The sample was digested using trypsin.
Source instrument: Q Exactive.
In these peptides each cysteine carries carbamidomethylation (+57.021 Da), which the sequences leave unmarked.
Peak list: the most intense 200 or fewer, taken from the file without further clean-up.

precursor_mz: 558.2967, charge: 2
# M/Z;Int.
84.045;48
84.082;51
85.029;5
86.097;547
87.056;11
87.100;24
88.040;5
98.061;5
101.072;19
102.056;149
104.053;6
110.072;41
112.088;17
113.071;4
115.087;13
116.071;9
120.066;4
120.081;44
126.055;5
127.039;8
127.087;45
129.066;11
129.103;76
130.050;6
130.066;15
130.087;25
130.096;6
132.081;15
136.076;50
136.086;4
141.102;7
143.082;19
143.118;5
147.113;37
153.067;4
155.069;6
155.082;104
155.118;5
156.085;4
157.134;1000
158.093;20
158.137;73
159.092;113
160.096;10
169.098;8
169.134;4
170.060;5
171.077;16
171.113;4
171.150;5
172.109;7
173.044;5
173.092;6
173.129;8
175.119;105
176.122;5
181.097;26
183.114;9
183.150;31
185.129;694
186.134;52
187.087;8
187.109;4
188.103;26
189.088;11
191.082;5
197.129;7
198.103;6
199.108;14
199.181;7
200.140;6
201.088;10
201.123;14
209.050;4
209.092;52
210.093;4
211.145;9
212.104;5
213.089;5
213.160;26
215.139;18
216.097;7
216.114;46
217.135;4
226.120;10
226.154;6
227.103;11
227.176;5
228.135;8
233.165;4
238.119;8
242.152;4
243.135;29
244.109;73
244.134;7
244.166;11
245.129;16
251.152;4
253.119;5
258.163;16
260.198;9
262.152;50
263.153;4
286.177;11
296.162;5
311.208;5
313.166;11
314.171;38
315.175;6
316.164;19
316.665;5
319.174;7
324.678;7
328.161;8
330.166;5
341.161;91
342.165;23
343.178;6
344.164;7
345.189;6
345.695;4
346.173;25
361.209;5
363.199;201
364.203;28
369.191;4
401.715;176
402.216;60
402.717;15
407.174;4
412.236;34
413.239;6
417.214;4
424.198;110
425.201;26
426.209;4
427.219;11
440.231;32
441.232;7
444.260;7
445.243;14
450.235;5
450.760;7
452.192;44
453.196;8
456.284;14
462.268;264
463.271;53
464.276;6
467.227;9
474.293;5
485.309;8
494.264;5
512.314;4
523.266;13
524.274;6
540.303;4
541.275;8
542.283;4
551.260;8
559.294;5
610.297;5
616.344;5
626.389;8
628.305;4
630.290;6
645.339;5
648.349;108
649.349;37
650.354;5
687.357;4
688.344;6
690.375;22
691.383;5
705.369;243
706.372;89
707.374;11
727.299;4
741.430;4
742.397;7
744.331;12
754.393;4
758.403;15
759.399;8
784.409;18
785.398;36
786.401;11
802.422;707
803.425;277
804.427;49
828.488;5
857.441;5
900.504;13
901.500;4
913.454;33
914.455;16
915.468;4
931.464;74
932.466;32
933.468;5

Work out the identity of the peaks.
175.12,y1+
262.15,y2+
363.20,y3+
462.27,y4+
648.35,y5+
324.68,y5++
705.37,y6+
802.42,y7+
401.72,y7++
931.46,y8+
185.13,b2+
314.17,b3+
158.09,y1-NH3+
345.19,y3-H2O+
346.17,y3-NH3+
444.26,y4-H2O+
445.24,y4-NH3+
316.16,y5-NH3++
687.36,y6-H2O+
688.34,y6-NH3+
784.41,y7-H2O+
785.40,y7-NH3+
913.45,y8-H2O+
296.16,b3-H2O+
450.24,b5-H2O+
157.13,a2+
286.18,a3+
127.09,int. PG-CO
155.08,int. PG
171.08,int. TS-H2O
173.13,int. VT-CO
183.11,int. VT-H2O
189.09,int. TS
199.11,int. EP-CO
201.12,int. VT
209.09,int. EP-H2O
215.14,int. LE-CO
216.11,int. GW-CO
227.10,int. EP
243.14,int. LE
244.11,int. GW
341.16,int. PGW
343.18,int. GWV
440.23,int. PGWV
541.28,int. PGWVT
84.05,imm. E-H2O
86.10,imm. L/I
102.06,imm. E
112.09,imm. R-NH3
159.09,imm. W
87.10,imm. L/I isotope
156.09,int. PG isotope
158.14,a2+ isotope
160.10,imm. W isotope
176.12,y1+ isotope
186.13,b2+ isotope
210.09,int. EP-H2O isotope
263.15,y2+ isotope
315.18,b3+ isotope
316.67,y5-NH3++ isotope
342.17,int. PGW isotope
364.20,y3+ isotope
402.22,y7++ isotope
402.72,y7++ 2nd isotope
441.23,int. PGWV isotope
463.27,y4+ isotope
464.28,y4+ 2nd isotope
542.28,int. PGWVT isotope
649.35,y5+ isotope
650.35,y5+ 2nd isotope
706.37,y6+ isotope
707.37,y6+ 2nd isotope
786.40,y7-NH3+ isotope
803.43,y7+ isotope
804.43,y7+ 2nd isotope
914.46,y8-H2O+ isotope
932.47,y8+ isotope
933.47,y8+ 2nd isotope

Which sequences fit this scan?
ALEPGWVTSR
Est. probability: 99%
Next best: none found